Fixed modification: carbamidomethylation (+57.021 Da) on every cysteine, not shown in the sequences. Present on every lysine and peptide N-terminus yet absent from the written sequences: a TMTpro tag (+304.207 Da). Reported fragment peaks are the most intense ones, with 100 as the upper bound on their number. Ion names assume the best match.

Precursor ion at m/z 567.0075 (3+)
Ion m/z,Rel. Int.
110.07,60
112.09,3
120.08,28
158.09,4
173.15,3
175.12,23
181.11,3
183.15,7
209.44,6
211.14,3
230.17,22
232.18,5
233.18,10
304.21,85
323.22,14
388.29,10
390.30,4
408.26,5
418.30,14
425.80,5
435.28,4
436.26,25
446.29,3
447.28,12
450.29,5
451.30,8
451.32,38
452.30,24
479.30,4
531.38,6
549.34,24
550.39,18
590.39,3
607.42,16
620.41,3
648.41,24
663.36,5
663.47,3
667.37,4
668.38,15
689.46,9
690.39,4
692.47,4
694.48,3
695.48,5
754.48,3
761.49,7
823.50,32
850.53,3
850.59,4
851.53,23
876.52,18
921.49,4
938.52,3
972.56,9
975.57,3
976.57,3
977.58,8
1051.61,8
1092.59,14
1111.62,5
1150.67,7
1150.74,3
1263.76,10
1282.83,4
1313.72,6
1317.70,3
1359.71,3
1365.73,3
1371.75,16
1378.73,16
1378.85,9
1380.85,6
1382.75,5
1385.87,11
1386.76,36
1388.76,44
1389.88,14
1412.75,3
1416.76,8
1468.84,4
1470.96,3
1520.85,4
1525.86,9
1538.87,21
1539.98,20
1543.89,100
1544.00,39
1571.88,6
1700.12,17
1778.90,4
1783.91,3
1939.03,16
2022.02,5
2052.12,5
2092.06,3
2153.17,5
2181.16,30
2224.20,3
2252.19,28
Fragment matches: y1 at 175.12, y2 at 607.42, y2++ at 304.21, y4 at 823.50, y5 at 938.52, y6 at 1051.61, y7 at 1150.67, y8 at 1263.76, b1 at 436.26, b2 at 549.34, b3 at 648.41, b4 at 761.49, b5 at 876.52, b7 at 1092.59, y1-NH3 at 158.09, y2-NH3 at 590.39, y5-NH3 at 921.49, a1 at 408.26, a3 at 620.41, Imm-R-NH3 at 112.09
Best candidate: MLVLDTDKR, 99%
Calculated monoisotopic mass: 1697.9995 Da
Precursor mass error: +0.7 ppm
Share of listed intensity explained: 25%
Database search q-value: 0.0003
Order taken from the database: T6-D7

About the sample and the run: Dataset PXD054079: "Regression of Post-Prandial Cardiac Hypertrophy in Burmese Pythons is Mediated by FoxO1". This one is from Python bivittatus. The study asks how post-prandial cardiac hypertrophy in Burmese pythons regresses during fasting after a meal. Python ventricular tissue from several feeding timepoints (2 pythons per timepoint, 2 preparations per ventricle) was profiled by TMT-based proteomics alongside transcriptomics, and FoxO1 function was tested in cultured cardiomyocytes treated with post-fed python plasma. Sample details: material: heart ventricle tissue; mixed: pooled feeding timepoints (TMT multiplex). Digestion: trypsin. The experiment used Q Exactive HF-X as its mass spectrometer. Processing: isotope clusters collapsed and converted to charge 1; other peaks left as measured.